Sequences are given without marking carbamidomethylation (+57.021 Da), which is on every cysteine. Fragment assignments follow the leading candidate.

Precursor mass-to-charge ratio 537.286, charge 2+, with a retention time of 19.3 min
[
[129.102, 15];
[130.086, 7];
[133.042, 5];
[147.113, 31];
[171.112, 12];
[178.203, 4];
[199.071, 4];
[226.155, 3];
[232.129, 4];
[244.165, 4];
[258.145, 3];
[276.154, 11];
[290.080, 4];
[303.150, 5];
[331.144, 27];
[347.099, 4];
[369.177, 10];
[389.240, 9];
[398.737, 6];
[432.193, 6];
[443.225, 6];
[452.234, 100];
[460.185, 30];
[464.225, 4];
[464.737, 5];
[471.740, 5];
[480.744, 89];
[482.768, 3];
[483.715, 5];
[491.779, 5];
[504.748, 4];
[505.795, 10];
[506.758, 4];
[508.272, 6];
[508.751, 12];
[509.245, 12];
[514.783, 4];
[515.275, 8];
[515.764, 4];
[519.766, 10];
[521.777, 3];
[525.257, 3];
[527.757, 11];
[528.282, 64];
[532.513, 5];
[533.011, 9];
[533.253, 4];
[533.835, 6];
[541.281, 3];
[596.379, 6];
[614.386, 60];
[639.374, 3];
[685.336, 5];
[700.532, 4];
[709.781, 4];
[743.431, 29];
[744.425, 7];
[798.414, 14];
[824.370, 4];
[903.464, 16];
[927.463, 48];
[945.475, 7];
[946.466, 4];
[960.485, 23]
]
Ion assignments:
ion	m/z
y1-H2O	129.102
y1-NH3	130.086
imm(C(cam))	133.042
y1	147.113
b2	171.112
int(PK)	226.155
y2-H2O	258.145
y2	276.154
int(CE)	290.080
a3	303.150
b3	331.144
y3	389.240
a4	432.193
y7-H2O²⁺	443.225
y7²⁺	452.234
b4	460.185
y8-H2O²⁺	471.740
y8²⁺	480.744
precursor-H2O²⁺	528.282
y5-H2O	596.379
y5	614.386
b6	685.336
y6	743.431
b7	798.414
y7	903.464
b8	927.463
y8	960.485
Possible sequences: {"LGCEPKLEK": "firm"}
PTMs: only the fixed ones
Theoretical neutral mass: 1072.5587 Da
Intensity explained: 76%
Bonds covered: 7 of 8
Measured neutral mass: 1072.557 Da

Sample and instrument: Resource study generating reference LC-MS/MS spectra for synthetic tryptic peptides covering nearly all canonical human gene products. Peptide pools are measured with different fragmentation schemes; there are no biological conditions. Recorded for this sample: run type: standard. MS2 fragmentation method: HCD. No biological sample was used; the peptides were synthesised.